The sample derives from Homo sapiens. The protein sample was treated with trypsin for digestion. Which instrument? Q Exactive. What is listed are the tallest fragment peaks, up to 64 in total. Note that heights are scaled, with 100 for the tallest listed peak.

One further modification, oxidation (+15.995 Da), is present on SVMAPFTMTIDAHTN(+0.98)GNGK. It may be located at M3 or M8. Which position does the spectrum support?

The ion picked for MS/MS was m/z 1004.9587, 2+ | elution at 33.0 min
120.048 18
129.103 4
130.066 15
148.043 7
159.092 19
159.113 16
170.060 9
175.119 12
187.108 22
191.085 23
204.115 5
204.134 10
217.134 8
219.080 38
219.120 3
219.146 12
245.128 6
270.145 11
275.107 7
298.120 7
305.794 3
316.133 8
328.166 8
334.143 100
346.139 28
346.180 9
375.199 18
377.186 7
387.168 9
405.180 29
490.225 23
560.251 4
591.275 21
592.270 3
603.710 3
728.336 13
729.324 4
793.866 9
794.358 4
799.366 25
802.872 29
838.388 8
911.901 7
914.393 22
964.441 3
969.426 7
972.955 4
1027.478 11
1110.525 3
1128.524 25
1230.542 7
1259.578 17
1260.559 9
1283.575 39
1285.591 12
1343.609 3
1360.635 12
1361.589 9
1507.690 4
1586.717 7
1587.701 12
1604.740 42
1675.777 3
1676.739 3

The modification is on M3: SVM(+15.99)APFTMTIDAHTN(+0.98)GNGK. On the basis of b3 at 334.143, b4 at 405.180 and y15 at 1604.740, the site that fits is M3, not M8.

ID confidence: 0.98
Fragment matches: 129.103 y1-18; 159.113 a2; 187.108 b2; 191.085 internal-M(+15.99)A-28; 204.134 y2; 217.134 internal-PF-28; 219.080 internal-M(+15.99)A; 245.128 internal-PF; 270.145 b3-64; 316.133 b3-18; 334.143 b3; 346.180 internal-MTI; 375.199 y4; 377.186 a4; 387.168 b4-18; 405.180 b4; 490.225 y5; 591.275 y6; 728.336 y7; 793.866 y15-18(2+); 794.358 y15-17(2+); 799.366 y8; 802.872 y15(2+); 838.388 y16(2+); 911.901 y17(2+); 914.393 y9; 964.441 b9-18; 972.955 p-64(2+); 1027.478 y10; 1110.525 y11-18; 1128.524 y11; 1259.578 y12; 1343.609 y13-17; 1360.635 y13; 1507.690 y14; 1586.717 y15-18; 1587.701 y15-17; 1604.740 y15; 1675.777 y16